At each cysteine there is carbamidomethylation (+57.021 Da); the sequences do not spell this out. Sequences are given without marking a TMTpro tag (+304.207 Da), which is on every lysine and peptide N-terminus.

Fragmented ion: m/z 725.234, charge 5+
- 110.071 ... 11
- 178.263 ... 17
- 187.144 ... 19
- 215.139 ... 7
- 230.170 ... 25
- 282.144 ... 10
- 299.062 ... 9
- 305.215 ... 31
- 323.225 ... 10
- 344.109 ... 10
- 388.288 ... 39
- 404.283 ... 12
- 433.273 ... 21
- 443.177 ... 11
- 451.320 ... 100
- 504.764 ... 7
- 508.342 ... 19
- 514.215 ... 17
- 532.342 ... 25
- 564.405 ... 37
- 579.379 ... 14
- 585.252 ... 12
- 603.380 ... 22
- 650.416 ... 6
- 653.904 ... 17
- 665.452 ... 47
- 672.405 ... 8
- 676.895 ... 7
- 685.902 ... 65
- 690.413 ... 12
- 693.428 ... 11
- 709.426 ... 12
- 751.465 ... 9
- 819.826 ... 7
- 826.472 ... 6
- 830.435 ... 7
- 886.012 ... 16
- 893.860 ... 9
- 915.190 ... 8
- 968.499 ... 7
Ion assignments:
451.320 y1+
564.405 y2+
665.452 y3+
433.273 b1+
532.342 b2+
603.380 b3+
690.413 b4+
685.902 b7++
819.826 b14+++
915.190 b17+++
672.405 b4-H2O+
676.895 b7-H2O++
826.472 b10-H2O++
187.144 internal TI-CO
215.139 internal TI
305.215 tag ion
Candidates:
- QVASM(ox)TKPTTIIEKNGDTITIK (90%)
Mods: oxidation on M5
Formula: C135[13C]28H281N31[15N]8O48S
Theoretical neutral mass: 3621.1169 Da
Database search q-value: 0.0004
Protein: Fatty acid-binding protein, heart (Fabp3, P11404)
Residues: 32-53
Protein's organism: Mus musculus

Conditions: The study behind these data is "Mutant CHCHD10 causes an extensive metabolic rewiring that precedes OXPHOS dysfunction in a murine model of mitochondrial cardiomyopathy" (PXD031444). Biological source: Mus musculus. Recorded for this sample: material: heart. Enzymatic digestion was performed using trypsin. Spectra from Orbitrap Fusion Lumos, fragmentation method HCD.